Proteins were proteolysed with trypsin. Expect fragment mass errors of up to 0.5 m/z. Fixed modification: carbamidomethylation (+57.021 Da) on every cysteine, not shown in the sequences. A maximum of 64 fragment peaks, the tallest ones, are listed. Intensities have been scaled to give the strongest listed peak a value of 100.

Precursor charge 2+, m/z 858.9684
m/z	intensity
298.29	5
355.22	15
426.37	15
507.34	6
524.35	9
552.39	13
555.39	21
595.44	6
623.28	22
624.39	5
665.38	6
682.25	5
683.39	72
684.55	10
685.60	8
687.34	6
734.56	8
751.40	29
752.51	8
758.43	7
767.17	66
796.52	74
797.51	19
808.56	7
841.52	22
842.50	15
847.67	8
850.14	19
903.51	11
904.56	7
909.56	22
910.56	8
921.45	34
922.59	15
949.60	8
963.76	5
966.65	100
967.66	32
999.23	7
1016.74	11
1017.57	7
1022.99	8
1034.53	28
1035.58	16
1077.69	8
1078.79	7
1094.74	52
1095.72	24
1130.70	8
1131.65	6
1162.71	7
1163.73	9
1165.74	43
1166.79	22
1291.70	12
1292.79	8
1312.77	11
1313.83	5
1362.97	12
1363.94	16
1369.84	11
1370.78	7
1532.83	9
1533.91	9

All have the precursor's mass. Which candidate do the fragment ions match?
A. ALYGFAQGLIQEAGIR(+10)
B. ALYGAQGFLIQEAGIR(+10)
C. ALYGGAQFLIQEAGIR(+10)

The answer is A. Number of matched b and y ions: 24 for A, 18 for B and 18 for C.

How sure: 99%
Annotated peaks:
966.65 → y9
796.52 → y7
683.39 → y6
767.17 → y14 2+
1094.74 → y10
1165.74 → y11
921.45 → b9
967.66 → y9 iso1
751.40 → b7
1034.53 → b10
1095.72 → y10 iso1
909.56 → y8
1166.79 → y11 iso1
623.28 → b6
555.39 → y5
797.51 → y7 iso1
850.14 → parent-H2O 2+
1035.58 → b10 iso1
355.22 → y3
426.37 → y4
922.59 → b9 iso1
552.39 → b5
1291.70 → b12
1362.97 → b13
1312.77 → y12
903.51 → b9-H2O
1016.74 → b10-H2O
1369.84 → y13
684.55 → y6 iso1
524.35 → a5
1532.83 → y14 or b15
910.56 → y8 iso1
734.56 → b7-NH3
752.51 → b7 iso1
949.60 → y9-NH3
1077.69 → y10-NH3
1292.79 → b12 iso1
1162.71 → b11
808.56 → b8
1370.78 → y13 iso1
665.38 → y6-H2O
595.44 → a6
624.39 → b6 iso1
298.29 → y2
1313.83 → y12 iso1